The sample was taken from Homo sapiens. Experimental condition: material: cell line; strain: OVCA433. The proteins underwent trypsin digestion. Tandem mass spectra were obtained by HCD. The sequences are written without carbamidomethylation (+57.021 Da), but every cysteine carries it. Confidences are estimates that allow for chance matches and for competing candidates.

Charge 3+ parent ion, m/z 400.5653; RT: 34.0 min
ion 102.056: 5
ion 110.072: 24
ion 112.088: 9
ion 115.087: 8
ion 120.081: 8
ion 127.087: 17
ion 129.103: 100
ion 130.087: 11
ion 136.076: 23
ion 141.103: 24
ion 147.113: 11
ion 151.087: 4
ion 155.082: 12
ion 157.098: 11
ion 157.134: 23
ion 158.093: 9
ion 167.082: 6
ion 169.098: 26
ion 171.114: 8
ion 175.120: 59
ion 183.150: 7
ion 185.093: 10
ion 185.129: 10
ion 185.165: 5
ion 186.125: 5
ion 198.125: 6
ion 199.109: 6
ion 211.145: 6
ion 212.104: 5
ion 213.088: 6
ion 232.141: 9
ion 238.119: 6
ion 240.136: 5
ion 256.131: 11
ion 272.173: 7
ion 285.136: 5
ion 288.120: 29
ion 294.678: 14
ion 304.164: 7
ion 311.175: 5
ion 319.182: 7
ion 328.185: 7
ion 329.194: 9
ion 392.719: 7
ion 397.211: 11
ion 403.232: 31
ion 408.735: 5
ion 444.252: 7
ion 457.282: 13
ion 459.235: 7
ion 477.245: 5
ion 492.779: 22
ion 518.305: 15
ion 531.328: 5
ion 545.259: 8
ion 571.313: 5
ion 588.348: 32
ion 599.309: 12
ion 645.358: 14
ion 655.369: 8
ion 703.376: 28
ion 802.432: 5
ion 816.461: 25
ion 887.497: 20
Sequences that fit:
1) KSPALDGKVER	0.99
Modifications: none | Calculated monoisotopic mass: 1198.6670 Da | Mass error: +5.9 ppm | Share of listed intensity explained: 38% | Bonds covered: 9 of 10 | Precursor neutral mass: 1198.674 Da | Residues whose order the peaks leave open: K1-S2
Labelled peaks: 102.056 imm E | 112.088 imm R-NH3 | 157.098 b3 2+ | 158.093 y1-NH3 | 175.120 y1 | 198.125 b2-H2O | 199.109 b2-NH3 | 238.119 int. SPA-H2O | 256.131 int. SPA | 294.678 y5 2+ | 304.164 y2 | 397.211 int. PALD | 403.232 y3 | 408.735 y7 2+ | 444.252 y8 2+ | 492.779 y9 2+ | 531.328 y4 | 588.348 y5 | 703.376 y6 | 816.461 y7 | 887.497 y8